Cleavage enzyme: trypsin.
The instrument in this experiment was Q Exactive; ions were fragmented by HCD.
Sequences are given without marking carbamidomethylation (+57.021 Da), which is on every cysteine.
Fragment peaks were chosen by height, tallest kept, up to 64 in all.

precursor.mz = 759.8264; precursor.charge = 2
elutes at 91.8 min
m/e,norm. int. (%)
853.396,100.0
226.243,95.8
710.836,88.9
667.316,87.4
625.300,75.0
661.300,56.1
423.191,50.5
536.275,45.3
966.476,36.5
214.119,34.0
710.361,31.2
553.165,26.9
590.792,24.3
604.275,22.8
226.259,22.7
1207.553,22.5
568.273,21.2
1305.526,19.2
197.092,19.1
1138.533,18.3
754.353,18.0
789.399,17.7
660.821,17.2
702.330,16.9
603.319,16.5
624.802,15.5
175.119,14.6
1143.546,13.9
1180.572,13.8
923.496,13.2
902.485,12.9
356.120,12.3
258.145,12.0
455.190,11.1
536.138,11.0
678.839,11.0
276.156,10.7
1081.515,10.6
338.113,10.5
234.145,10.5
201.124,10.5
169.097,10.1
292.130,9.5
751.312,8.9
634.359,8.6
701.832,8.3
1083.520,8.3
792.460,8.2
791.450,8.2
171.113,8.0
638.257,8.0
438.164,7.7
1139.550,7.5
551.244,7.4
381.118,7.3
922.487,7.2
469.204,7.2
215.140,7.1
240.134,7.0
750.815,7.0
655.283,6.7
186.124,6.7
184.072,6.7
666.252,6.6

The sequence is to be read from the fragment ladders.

With m/z 759.8264 and charge 2+, the precursor has a neutral mass of 1517.638 Da.

Starting from water plus a proton (19.018), the y series reads from the C-terminus:
y2 276.156: +257.138 = possibly E + K, or R + T (order not shown)
y3 423.191: +147.035 = M(+15.99)
y4 536.275: +113.084 = L/I
y5 667.316: +131.041 = M
y6 853.396: +186.080 = W
y7 966.476: +113.080 = L/I
y8 1081.515: +115.039 = D
y9 1138.533: +57.018 = G
y10 1305.526: +166.993 = S(+79.97)
The whole peptide (MH+) lies 213.12 above the last y ion, matching possibly G + R, or N + V (order not shown)

b series from the N-terminal end, starting value H+ (1.007):
b2 214.119: +213.112 = possibly G + R, or N + V (order not shown)
b3 381.118: +166.999 = S(+79.97)
b5 553.165: +172.047 = possibly D + G (order not shown)
b6 666.252: +113.087 = L/I

So far the sequence reads [213.112]S[Phospho]GDLWMLM[Oxidation][257.138], with masses in place of the unread parts. L stands for leucine or isoleucine, which have the same mass.

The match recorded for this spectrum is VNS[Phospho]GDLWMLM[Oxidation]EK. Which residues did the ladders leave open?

213.112: VN, 213.111 by calculation
257.138: EK, 257.138 by calculation
The whole peptide comes to 1517.630 Da, against 1517.638 measured.

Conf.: 99%
Fragment assignments: a2 = 186.12; b2-NH3 = 197.09; b2 = 214.12; y2-H2O = 258.15; y2 = 276.16; b3 = 381.12; y3 = 423.19; b5-H3PO4 = 455.19; b5-NH3 = 536.14; y4 = 536.28; b5 = 553.17; b6-H3PO4 = 568.27; y5-CH4SO = 603.32; y10-H3PO4++ = 604.28; a6 = 638.26; y11-H3PO4++ = 661.30; b6 = 666.25; y5 = 667.32; prec-H3PO4++ = 710.84; prec-H2O++ = 750.82; prec-NH3++ = 751.31; b7-H3PO4 = 754.35; y6-CH4SO = 789.40; y6 = 853.40; y7-CH4SO = 902.49; y7 = 966.48; y8 = 1081.52; y9 = 1138.53; y10-H3PO4 = 1207.55; y10 = 1305.53